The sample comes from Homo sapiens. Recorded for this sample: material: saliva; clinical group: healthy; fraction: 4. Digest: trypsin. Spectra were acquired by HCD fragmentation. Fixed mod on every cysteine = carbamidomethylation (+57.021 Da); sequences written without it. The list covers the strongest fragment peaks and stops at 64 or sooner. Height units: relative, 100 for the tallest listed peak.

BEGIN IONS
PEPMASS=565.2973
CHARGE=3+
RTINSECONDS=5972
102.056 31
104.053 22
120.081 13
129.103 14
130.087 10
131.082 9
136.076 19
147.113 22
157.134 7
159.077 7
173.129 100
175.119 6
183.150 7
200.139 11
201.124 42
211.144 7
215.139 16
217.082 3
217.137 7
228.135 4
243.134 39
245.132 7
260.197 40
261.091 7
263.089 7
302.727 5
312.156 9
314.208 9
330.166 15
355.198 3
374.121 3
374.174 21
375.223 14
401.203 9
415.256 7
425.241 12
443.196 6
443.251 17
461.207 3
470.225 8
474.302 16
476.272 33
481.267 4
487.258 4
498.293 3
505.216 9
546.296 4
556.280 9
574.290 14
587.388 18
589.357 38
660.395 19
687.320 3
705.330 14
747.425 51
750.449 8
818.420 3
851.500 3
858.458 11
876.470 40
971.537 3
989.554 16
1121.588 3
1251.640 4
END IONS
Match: SLLEMMLESALTDIK (99%)
Mods: none | Share of listed intensity explained: 83% | Cleavages seen: 13 of 14 | Taxon: Homo sapiens | Residues the ladder does not order: S1-L2
Fragment ions:
mz,ion
102.056,imm. E
104.053,imm. M
129.103,y(1)-H2O
130.087,y(1)-NH3
131.082,int. SA-CO
147.113,y(1)
159.077,int. SA
173.129,a(2)
201.124,b(2)
215.139,int. LT
217.082,int. ES
217.137,int. ML-CO
243.134,int. LE
245.132,int. ML
260.197,y(2)
261.091,int. EM
263.089,int. MM
312.156,int. LES-H2O
314.208,b(3)
330.166,int. LES
374.174,int. LEM
375.223,y(3)
401.203,int. LESA
415.256,a(4)
425.241,b(4)-H2O
443.251,b(4)
461.207,int. MLES
476.272,y(4)
487.258,int. LLEM
505.216,int. LEMM
546.296,a(5)
556.280,b(5)-H2O
574.290,b(5)
589.357,y(5)
660.395,y(6)
687.320,b(6)-H2O
705.330,b(6)
747.425,y(7)
818.420,b(7)
858.458,y(8)-H2O
876.470,y(8)
971.537,y(9)-H2O
989.554,y(9)
1251.640,y(11)